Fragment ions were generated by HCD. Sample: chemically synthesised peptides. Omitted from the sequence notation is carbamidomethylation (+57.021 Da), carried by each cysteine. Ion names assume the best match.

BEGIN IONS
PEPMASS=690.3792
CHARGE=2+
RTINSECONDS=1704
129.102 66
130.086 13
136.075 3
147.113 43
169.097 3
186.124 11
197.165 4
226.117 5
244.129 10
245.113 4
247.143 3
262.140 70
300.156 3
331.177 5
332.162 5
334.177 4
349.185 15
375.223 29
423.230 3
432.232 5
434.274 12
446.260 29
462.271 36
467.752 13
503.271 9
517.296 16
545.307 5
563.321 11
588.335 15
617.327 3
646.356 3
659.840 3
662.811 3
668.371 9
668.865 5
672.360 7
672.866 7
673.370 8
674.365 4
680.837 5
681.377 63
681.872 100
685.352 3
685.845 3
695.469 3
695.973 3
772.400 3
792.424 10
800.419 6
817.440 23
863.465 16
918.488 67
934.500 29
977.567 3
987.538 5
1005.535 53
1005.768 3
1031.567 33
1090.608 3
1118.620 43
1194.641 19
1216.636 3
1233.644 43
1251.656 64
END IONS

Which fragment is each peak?
147.113 -> y1 +K; 262.140 -> y2 +D; 375.223 -> y3 +L; 446.260 -> y4 +A; 517.296 -> y5 +A; 588.335 -> y6 +A; 817.440 -> y8 +QT; 918.488 -> y9 +T; 1031.567 -> y10 +L; 1194.641 -> y11 +Y; 1251.656 -> y12 +G; 186.124 -> b2 +KG; 349.185 -> b3 +Y; 462.271 -> b4 +L; 563.321 -> b5 +T; 792.424 -> b7 +QT; 863.465 -> b8 +A; 432.232 -> b8++; 934.500 -> b9 +A; 467.752 -> b9++; 1005.535 -> b10 +A; 503.271 -> b10++; 1118.620 -> b11 +L; 1233.644 -> b12 +D; 617.327 -> b12++; 129.102 -> y1-H2O; 130.086 -> y1-NH3; 244.129 -> y2-H2O; 245.113 -> y2-NH3; 672.360 -> y7-NH3; 800.419 -> y8-NH3; 169.097 -> b2-NH3; 331.177 -> b3-H2O; 332.162 -> b3-NH3; 545.307 -> b5-H2O; 673.370 -> b6-H2O; 423.230 -> b8-H2O++; 434.274 -> a4; 681.377 -> p-H2O++; 681.872 -> p-NH3++; 300.156 -> internal ALD; 334.177 -> internal GYL; 136.075 -> Imm-Y

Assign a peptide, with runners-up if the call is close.
KGYLTQTAAALDK 0.99

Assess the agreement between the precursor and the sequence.
A theoretical m/z of 690.3801 puts the error at -1.3 ppm.

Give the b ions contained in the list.
b2, b3, b4, b5, b7, b8, b9, b10, b11 and b12.